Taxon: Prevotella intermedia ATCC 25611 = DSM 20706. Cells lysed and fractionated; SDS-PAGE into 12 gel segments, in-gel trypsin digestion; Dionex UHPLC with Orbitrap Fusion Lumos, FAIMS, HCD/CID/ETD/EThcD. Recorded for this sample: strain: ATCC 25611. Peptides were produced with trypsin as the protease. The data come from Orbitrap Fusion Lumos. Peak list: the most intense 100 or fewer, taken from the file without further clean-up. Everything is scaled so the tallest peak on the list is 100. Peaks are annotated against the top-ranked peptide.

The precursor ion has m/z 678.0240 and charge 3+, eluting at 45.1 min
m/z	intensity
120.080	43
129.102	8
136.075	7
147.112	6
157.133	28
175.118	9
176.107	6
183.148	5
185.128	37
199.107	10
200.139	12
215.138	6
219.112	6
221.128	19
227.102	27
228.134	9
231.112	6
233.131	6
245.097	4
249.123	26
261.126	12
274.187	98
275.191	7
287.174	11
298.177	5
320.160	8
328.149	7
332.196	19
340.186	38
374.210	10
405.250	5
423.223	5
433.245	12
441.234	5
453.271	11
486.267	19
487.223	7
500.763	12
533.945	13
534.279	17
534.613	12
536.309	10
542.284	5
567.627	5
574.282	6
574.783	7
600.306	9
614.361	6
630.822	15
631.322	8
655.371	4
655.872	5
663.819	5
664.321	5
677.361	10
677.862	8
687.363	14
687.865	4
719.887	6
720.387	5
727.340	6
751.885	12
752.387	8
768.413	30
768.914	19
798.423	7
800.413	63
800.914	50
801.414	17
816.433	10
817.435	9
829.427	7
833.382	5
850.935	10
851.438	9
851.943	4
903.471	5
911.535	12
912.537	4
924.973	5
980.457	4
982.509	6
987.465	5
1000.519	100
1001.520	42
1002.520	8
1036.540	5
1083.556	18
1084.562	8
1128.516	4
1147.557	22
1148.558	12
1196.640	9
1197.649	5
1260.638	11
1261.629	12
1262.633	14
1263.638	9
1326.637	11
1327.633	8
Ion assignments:
F immonium	120.080
a2	157.133
y1	175.118
b2	185.128
internal TP	199.107
internal AF	219.112
internal FT-CO	221.128
internal PE	227.102
internal FT-H2O	231.112
internal IM[+15.9949]-CO	233.131
internal M[+15.9949]P	245.097
internal FT	249.123
internal IM[+15.9949]	261.126
y2	274.187
y2 13C	275.191
internal AFT	320.160
internal TPE	328.149
b3	332.196
internal PEI	340.186
internal IIM[+15.9949]	374.210
a4	405.250
b4	433.245
internal TPEI	441.234
internal PEII	453.271
y4	486.267
y8^2	500.763
y9-CH4SO^2	542.284
y14^3	567.627
y9^2	574.282
y9^2 13C	574.783
internal PEIIM[+15.9949]	600.306
y5	614.361
y10^2	630.822
y10^2 13C	631.322
y11^2	687.363
y11^2 13C	687.865
y12-CH4SO^2	719.887
y12-CH4SO^2 13C	720.387
internal PSW[+15.9949]KPD	727.340
y12^2	751.885
y12^2 13C	752.387
y13-CH4SO^2	768.413
y13-CH4SO^2 13C	768.914
y6-H2O	798.423
y13^2	800.413
y13^2 13C	800.914
y13^2 13C2	801.414
y6	816.433
y6 13C	817.435
y14^2	850.935
y14^2 13C	851.438
y14^2 13C2	851.943
y7	903.471
y8-H2O	982.509
y8	1000.519
y8 13C	1001.520
y8 13C2	1002.520
y9-CH4SO	1083.556
y9-CH4SO 13C	1084.562
y9	1147.557
y9 13C	1148.558
y10-CH4SO	1196.640
y10-CH4SO 13C	1197.649
y10	1260.638
Sequences that fit:
#1 LAFTPEIIM[+15.9949]PSW[+15.9949]KPDVR 0.90
Chemical formula: C94H146N22O26S
Cleavages seen: 14 of 16
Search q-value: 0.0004